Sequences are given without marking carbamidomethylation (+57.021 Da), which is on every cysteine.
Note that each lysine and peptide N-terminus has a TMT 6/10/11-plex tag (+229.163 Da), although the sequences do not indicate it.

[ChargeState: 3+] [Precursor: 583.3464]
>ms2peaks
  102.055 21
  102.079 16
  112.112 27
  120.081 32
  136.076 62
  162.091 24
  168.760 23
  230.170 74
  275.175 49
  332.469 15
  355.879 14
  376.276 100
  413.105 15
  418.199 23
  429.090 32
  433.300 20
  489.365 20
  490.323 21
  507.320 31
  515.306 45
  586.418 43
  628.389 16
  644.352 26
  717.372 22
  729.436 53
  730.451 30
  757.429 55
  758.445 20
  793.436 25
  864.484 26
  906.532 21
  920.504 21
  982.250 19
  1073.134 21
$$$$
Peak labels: 376.276 is y1, 489.365 is y2, 586.418 is y3, 515.306 is b3, 644.352 is b4, 757.429 is b5, 920.504 is b6, 729.436 is a5, 102.055 is E immonium, 136.076 is Y immonium
Putative IDs:
  IGDELYLEPLK - 99%
Modified residues: only the fixed ones
Calculated monoisotopic mass: 1747.0173 Da
Precursor error: +0.0 ppm
Explained intensity: 42%
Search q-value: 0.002
From protein: Cell cycle checkpoint control protein (Rad9a, A6HYV6)
Position in protein: 23-33
Organism: Rattus norvegicus
Neutral mass: 1747.017 Da
Order not fixed by the main ion series: I1-D3, L7-E8

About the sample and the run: Taxonomy: Rattus norvegicus. The sample: strain: INS-1E; material: cell lysate; medium: Krebs-Ringer bicarbonate HEPES buffer; multiplexed conditions: high glucose 16.7 mM and low glucose 2.5 mM at 5, 30 and 60 min. Protease for the digest: trypsin. Instrument for these spectra: LTQ Orbitrap Elite.